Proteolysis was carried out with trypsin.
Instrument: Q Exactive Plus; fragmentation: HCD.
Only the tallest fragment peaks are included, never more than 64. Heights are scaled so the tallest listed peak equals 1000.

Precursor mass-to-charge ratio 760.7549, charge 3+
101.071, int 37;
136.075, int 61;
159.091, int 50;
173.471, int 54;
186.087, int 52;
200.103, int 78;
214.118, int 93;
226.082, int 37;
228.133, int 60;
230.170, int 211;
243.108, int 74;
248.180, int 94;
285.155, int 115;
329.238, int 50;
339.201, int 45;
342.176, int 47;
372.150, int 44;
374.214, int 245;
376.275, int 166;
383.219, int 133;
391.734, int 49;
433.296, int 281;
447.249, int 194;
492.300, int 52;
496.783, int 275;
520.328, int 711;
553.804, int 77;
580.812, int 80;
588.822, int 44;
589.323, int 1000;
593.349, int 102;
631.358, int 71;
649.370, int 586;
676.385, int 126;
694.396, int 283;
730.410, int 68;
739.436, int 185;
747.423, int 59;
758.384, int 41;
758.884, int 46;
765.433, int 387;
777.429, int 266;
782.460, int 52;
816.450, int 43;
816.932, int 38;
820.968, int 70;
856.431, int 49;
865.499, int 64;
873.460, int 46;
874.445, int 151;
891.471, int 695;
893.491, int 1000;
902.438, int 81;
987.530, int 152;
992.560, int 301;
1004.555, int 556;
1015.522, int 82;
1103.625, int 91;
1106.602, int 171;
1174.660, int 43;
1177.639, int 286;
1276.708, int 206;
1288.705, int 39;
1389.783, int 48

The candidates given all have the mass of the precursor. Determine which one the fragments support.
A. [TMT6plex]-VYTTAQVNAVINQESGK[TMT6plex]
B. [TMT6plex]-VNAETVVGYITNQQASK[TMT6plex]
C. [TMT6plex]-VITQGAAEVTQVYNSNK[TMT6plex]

Best fit: A
How many b and y ions does each candidate match? 21 for A, 2 for B and 2 for C.

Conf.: 0.99
Fragment assignments: b6+ 893.491 | y3+ 520.328 | y6+ 891.471 | y4+ 649.370 | y7+ 1004.555 | b5+ 765.433 | b7+ 992.560 | b9+ 1177.639 | b4+ 694.396 | y2+ 433.296 | y5+ 777.429 | cleaved tag 230.170 | b10+ 1276.708 | b8+ 1106.602 | y1+ 376.275 | y7-NH3+ 987.530 | y6-NH3+ 874.445 | b4-H2O+ 676.385 | int(VNA) 285.155 | b3+ 593.349 | int(VN) 214.118 | y8+ 1103.625 | int(AQ) 200.103 | int(NQ) 243.108 | y4-H2O+ 631.358 | a6+ 865.499 | immonium Y 136.075 | int(QV) 228.133 | b5-H2O+ 747.423 | b2+ 492.300 | int(NA) 186.087 | b1+ 329.238 | b11+ 1389.783 | int(QVN) 342.176 | y6-H2O+ 873.460 | int(NQE) 372.150 | y9+ 1174.660 | y10+ 1288.705 | immonium Q 101.071